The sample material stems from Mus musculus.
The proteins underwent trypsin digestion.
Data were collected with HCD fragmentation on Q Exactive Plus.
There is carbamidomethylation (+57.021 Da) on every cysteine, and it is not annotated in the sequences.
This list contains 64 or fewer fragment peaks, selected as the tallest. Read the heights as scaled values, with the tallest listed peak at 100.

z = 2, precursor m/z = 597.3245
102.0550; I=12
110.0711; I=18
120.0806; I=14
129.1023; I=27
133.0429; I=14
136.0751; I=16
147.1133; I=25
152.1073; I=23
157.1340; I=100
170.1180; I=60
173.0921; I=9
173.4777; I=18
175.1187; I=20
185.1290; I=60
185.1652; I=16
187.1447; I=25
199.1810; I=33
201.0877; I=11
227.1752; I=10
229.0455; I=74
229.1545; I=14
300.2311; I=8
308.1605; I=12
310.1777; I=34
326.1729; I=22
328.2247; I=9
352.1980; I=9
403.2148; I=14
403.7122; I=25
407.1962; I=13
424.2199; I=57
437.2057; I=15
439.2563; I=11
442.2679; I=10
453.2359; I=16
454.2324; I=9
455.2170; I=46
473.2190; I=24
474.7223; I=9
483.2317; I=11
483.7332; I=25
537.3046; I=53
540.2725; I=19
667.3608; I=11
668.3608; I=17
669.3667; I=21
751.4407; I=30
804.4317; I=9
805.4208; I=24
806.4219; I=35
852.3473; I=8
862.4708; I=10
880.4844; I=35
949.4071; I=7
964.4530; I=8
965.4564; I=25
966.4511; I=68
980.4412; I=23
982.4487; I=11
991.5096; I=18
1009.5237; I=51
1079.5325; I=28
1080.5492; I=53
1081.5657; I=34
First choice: LAEEK(+86.04)LNYK (0.90)
Modifications: hydroxyisobutyrylation on K5
Monoisotopic mass: 1192.6340 Da
Mass error: +0.4 ppm
Intensity explained: 35%
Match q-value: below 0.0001
Neutral mass: 1192.634 Da
Ions assigned:
* 157.13 = a2+
* 185.13 = b2+
* 424.22 = y3+
* 537.30 = y4+
* 1009.52 = y7+
* 880.48 = y6+
* 310.18 = y2+
* 751.44 = y5+
* 129.10 = y1-H2O+
* 147.11 = y1+
* 991.51 = y7-H2O+
* 136.08 = Imm-Y
* 407.20 = y3-NH3+
* 102.06 = Imm-E
* 442.27 = int(K(+86.04)LN)
* 862.47 = y6-H2O+